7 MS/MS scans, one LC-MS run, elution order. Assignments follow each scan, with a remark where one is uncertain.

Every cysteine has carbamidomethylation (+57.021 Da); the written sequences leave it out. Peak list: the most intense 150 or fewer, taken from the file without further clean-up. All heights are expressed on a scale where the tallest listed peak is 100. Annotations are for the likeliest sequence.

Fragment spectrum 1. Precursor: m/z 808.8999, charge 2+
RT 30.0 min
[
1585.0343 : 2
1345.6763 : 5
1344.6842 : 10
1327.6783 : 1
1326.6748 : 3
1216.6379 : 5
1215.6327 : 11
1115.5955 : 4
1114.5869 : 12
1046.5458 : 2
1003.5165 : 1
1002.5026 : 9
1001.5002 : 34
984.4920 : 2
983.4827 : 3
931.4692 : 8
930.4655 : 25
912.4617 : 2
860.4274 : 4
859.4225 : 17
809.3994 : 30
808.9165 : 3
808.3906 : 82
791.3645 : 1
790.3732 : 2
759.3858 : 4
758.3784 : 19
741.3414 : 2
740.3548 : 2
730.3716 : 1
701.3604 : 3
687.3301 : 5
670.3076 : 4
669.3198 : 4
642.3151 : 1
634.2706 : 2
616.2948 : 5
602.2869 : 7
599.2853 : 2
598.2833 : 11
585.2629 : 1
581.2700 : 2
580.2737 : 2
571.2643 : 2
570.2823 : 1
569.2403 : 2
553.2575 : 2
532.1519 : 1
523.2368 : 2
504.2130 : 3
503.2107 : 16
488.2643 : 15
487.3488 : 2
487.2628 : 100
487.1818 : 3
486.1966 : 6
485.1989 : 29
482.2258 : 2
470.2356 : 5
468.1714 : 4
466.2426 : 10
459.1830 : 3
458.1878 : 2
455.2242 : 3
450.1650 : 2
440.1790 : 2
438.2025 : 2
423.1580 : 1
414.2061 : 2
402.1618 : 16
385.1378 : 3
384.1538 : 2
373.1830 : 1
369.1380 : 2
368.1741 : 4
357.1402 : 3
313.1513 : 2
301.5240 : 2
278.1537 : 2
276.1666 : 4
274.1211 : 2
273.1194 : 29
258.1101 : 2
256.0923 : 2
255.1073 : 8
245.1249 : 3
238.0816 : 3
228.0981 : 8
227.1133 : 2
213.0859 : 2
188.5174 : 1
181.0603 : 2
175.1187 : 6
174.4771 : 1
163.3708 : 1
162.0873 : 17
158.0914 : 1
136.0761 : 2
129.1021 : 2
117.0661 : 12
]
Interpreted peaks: none
Assignment: unidentified
Precursor neutral mass: 1615.785 Da

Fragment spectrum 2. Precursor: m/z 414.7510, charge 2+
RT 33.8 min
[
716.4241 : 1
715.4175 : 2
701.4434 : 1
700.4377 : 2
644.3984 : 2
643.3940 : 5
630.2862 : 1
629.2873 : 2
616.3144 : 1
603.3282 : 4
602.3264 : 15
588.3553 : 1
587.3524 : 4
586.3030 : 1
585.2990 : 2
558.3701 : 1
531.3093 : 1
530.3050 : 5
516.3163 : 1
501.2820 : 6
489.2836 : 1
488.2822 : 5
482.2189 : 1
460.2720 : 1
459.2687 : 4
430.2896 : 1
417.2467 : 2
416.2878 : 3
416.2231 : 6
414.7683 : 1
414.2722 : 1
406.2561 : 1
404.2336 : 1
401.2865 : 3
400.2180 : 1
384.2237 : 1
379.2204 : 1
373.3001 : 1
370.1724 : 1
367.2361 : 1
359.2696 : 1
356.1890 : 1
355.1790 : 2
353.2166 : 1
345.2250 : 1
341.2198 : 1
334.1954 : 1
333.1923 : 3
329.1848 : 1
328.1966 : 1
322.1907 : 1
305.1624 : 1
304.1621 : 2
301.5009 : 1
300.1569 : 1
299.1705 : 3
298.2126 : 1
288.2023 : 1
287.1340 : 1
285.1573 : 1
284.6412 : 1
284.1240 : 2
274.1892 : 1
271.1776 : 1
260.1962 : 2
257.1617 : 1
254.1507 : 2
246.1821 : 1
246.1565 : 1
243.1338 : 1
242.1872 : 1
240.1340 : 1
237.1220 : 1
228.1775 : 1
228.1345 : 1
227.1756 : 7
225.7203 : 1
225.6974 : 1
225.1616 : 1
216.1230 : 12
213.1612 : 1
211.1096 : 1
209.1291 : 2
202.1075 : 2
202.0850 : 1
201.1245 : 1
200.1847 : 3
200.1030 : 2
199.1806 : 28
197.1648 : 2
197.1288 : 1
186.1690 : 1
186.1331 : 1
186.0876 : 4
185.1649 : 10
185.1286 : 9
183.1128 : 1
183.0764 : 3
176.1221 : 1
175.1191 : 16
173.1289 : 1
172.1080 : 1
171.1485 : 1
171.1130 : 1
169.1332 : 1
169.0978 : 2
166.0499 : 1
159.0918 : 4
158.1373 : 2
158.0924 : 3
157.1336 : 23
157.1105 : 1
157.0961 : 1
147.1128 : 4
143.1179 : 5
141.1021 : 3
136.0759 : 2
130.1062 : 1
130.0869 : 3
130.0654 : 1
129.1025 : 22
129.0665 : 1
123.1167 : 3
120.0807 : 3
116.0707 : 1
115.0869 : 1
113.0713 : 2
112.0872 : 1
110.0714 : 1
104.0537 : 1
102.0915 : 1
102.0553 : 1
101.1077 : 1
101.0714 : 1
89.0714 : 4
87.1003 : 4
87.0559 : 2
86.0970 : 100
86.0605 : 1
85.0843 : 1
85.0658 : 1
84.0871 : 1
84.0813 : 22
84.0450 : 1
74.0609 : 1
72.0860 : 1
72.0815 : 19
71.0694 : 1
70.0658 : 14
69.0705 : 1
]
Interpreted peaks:
72.0815	immonium V
84.0450	immonium E-H2O
86.0970	immonium L/I
87.1003	immonium L/I isotope
101.0714	a_1
102.0553	immonium E
112.0872	immonium R-NH3
157.1105	y_1-H2O
158.0924	y_1-NH3
175.1191	y_1
176.1221	y_1 isotope
271.1776	y_2-NH3
288.2023	y_2
300.1569	int VAE
341.2198	b_3
400.2180	y_3-NH3
417.2467	y_3
488.2822	y_4
489.2836	y_4 isotope
587.3524	y_5
588.3553	y_5 isotope
700.4377	y_6
701.4434	y_6 isotope
Assignment: QIVAELR - 85%; else other - 15%
Calculated mass: 827.4865 Da; Error: +1.1 ppm; Matched intensity: 33%; Protein's organism: Streptomyces peucetius; Precursor neutral mass: 827.487 Da

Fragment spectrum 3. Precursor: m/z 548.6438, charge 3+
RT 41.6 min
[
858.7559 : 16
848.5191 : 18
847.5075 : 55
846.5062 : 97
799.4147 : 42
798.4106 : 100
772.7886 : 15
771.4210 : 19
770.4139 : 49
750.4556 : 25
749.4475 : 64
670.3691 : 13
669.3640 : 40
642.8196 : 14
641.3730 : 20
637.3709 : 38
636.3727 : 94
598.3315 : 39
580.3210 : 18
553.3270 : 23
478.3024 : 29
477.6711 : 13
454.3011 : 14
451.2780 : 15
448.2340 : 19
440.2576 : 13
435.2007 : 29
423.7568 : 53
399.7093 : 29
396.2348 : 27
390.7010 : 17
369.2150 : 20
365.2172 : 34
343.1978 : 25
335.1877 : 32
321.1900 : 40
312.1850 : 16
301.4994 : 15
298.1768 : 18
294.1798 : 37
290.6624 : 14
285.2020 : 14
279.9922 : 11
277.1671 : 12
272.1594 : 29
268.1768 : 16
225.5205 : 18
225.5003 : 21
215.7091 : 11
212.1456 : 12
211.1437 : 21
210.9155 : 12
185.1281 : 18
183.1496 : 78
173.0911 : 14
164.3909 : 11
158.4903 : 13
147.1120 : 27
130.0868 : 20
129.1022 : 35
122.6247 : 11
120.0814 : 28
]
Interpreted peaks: none
Assignment: not identified
Precursor neutral mass: 1642.910 Da

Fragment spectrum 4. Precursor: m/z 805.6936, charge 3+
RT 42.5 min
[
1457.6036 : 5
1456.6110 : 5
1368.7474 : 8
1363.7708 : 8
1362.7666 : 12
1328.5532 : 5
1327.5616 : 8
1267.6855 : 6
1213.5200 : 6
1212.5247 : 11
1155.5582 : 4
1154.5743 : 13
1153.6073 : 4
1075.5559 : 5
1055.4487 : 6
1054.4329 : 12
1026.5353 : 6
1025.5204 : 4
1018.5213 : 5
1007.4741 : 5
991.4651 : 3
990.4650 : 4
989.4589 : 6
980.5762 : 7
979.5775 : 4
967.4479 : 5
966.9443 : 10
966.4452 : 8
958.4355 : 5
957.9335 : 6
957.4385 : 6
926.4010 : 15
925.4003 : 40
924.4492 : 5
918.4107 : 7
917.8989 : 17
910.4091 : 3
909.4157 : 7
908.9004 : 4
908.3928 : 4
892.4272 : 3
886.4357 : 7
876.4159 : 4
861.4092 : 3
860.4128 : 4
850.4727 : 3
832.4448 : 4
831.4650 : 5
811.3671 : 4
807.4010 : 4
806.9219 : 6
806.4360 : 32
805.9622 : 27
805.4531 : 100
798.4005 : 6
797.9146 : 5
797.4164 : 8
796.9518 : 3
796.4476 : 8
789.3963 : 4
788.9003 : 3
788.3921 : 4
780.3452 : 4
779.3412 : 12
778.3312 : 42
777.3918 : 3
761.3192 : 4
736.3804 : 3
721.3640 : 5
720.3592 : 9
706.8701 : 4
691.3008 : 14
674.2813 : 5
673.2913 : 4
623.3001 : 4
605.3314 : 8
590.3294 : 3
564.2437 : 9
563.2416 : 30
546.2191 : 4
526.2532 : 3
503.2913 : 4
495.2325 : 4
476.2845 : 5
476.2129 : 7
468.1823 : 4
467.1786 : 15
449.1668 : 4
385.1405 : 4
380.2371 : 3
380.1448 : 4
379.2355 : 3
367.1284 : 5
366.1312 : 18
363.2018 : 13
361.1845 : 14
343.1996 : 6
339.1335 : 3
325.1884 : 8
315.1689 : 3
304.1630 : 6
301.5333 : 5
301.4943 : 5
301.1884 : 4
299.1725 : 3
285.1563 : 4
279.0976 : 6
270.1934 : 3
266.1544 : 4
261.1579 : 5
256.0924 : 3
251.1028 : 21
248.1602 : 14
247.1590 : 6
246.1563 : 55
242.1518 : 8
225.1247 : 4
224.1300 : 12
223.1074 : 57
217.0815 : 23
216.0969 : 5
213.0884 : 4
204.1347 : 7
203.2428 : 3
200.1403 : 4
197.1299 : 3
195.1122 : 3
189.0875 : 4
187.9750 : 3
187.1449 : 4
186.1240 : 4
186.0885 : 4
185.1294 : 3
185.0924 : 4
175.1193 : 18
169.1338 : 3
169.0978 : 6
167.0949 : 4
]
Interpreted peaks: none
Assignment: unidentified
Precursor neutral mass: 2414.059 Da

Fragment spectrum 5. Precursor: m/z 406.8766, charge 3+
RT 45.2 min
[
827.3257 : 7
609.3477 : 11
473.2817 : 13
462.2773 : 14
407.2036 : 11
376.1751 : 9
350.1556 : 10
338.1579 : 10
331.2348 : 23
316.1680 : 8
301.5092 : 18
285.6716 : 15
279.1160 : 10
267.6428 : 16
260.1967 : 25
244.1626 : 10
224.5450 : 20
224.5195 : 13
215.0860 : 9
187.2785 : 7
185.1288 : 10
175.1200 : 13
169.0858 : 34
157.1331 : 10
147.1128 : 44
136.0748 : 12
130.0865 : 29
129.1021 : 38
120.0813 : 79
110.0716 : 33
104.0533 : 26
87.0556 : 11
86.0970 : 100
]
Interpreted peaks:
86.0970	immonium L/I
87.0556	a_2
104.0533	immonium M
110.0716	immonium H
120.0813	immonium F
129.1021	y_1-H2O
130.0865	y_1-NH3
147.1128	y_1
157.1331	int AL-CO
185.1288	int AL
260.1967	y_2
279.1160	int MF
316.1680	int MAL
331.2348	y_3
350.1556	int FMA
462.2773	y_4
609.3477	y_5
Assignment: GGNHIMFMALK - 95%
Calculated mass: 1217.6049 Da; Error: +2.5 ppm; Matched intensity: 69%; Precursor neutral mass: 1217.608 Da

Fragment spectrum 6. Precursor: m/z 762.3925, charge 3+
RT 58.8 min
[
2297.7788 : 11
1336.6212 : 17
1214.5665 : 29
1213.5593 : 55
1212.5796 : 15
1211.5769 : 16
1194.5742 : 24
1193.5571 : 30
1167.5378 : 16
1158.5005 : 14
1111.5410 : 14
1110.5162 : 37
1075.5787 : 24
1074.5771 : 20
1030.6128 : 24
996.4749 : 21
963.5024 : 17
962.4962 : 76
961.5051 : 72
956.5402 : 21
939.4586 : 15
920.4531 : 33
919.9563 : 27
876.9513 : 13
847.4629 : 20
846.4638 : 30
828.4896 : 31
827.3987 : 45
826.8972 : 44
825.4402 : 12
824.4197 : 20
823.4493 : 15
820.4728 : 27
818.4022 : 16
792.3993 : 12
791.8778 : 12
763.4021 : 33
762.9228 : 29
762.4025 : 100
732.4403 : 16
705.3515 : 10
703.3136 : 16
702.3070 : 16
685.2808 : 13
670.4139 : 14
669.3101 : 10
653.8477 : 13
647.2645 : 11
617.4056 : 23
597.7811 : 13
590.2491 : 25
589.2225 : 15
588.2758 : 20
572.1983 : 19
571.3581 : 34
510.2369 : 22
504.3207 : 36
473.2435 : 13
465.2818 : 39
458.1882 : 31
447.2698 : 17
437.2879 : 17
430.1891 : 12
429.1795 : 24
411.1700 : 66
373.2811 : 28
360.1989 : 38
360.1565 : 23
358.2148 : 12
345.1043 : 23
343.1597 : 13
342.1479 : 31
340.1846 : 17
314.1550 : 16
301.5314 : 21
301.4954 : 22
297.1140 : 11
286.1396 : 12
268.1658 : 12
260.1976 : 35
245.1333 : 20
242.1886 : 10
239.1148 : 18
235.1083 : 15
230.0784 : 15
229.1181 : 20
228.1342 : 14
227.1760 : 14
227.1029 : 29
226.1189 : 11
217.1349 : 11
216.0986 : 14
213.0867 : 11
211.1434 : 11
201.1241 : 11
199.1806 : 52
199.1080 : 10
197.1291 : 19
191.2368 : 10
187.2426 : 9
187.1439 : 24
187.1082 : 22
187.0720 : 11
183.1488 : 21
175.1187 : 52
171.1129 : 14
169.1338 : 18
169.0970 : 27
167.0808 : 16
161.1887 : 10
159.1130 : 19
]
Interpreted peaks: none
Assignment: unidentified
Precursor neutral mass: 2284.156 Da

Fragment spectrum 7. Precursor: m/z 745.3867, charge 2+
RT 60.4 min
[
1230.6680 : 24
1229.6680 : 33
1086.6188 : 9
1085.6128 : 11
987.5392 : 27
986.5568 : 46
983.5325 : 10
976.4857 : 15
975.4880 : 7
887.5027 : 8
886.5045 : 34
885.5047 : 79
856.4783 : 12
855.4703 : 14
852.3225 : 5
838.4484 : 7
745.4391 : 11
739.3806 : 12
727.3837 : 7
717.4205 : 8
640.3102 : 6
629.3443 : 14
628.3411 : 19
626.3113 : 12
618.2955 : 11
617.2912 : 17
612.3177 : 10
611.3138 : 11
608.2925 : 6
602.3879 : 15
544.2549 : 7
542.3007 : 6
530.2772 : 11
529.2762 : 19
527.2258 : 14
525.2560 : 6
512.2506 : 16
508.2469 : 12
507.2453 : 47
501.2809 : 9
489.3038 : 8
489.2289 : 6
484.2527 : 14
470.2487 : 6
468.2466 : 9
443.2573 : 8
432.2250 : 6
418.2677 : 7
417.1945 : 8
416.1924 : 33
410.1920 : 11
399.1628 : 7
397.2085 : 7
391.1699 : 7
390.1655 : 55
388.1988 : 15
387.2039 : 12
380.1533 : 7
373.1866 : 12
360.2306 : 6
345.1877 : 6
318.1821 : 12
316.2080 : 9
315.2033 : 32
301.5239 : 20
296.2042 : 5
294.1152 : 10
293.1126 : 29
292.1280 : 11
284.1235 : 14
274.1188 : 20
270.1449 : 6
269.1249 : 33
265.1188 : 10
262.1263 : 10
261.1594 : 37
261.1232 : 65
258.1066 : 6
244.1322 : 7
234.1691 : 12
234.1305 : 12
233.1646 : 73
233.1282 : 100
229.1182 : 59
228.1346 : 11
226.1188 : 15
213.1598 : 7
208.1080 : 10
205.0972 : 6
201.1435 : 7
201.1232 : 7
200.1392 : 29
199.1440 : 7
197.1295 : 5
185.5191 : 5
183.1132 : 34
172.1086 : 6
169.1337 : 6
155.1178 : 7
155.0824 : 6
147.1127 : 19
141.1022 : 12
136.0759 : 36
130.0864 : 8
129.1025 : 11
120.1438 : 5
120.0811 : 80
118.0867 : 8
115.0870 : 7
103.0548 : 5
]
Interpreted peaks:
118.0867	y_1
120.0811	immonium F
136.0759	immonium Y
208.1080	b_3-H2O
226.1188	b_3
229.1182	y_2-H2O
269.1249	int PGN
360.2306	int FIV
380.1533	b_5-NH3
390.1655	int PYE
391.1699	int PYE isotope
410.1920	y_3
416.1924	int PGNF
417.1945	int PGNF isotope
432.2250	int GNFI
507.2453	y_4
508.2469	y_4 isotope
527.2258	b_6-NH3
529.2762	int PGNFI
530.2772	int PGNFI isotope
544.2549	b_6
617.2912	y_5-H2O
618.2955	y_5-H2O isotope
640.3102	b_7-NH3
739.3806	b_8-NH3
838.4484	b_9-NH3
855.4703	b_9
856.4783	b_9 isotope
983.5325	b_10
Assignment: GAPGNFIVVQPYEV - 80%; else other - 20%
Precursor neutral mass: 1488.759 Da
Probable second peptide in the scan: LFGSVTPADIASAIK, charge 2, m/z 745.42; its peaks: y_1 147.1127, b_2 261.1594, b_3 318.1821, y_4 418.2677, y_5 489.3038, y_6 602.3879, y_9 885.5047, y_10 986.5568, y_13 1229.6680

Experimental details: The sample originates from Streptomyces peucetius subsp. caesius. Proteolysis was carried out with trypsin. The peptide ions were fragmented by HCD; the mass spectrometer was Q Exactive HF.